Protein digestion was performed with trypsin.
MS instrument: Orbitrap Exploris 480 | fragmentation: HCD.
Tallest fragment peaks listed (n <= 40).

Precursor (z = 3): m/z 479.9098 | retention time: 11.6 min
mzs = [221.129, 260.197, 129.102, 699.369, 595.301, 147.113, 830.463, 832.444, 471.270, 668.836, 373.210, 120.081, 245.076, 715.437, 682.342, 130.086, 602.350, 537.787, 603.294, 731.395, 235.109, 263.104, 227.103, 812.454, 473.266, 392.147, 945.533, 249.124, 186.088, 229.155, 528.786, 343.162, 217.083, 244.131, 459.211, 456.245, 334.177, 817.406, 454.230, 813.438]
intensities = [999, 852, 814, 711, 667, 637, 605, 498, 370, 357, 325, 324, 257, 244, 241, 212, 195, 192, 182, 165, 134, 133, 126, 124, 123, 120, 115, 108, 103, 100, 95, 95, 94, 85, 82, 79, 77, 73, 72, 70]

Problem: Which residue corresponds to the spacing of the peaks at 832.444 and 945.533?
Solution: Measured gap 113.089 versus residue mass 113.084: a match to leucine or isoleucine (L/I).

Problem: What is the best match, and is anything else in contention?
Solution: TFDEITKTEPEK (0.99)

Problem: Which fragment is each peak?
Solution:
- a2, 221.13
- y1-H2O, 129.10
- y10++, 595.30
- y1, 147.11
- y7, 832.44
- y11++, 668.84
- y3, 373.21
- immonium F, 120.08
- internal DE, 245.08
- y1-NH3, 130.09
- y9++, 537.79
- y5, 603.29
- y6, 731.40
- internal FD-CO, 235.11
- internal FD, 263.10
- internal EP, 227.10
- y8++, 473.27
- internal FDE, 392.15
- y8, 945.53
- b2, 249.12
- y9-H2O++, 528.79
- internal DE-CO, 217.08
- internal DEIT, 459.21
- internal KTEP, 456.25
- b7-H2O, 817.41